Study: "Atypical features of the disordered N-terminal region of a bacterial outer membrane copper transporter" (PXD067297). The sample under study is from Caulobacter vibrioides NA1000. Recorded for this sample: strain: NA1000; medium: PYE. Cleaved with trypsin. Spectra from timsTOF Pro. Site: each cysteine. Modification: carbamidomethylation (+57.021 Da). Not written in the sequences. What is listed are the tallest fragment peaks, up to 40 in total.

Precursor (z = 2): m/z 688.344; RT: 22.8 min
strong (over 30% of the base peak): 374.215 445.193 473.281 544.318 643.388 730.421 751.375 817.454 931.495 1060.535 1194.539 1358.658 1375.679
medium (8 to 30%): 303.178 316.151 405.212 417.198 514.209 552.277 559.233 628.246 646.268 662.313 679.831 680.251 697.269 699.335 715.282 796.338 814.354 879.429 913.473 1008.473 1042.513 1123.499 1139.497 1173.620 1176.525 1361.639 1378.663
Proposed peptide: SDLENSSVAVAAGR [very strong]
PTMs: none; Share of listed intensity explained: 65%; Backbone bonds with an ion: 10 of 13; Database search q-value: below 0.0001; Protein's organism: Caulobacter vibrioides
Explained peaks:
303.178	y3+
374.215	y4+
473.281	y5+
544.318	y6+
643.388	y7+
730.421	y8+
817.454	y9+
931.495	y10+
1060.535	y11+
1173.620	y12+
316.151	b3+
445.193	b4+
559.233	b5+
646.268	b6+
715.282	b7-H2O+
814.354	b8-H2O+
417.198	a4+
679.831	precursor-NH3++
1375.679	precursor+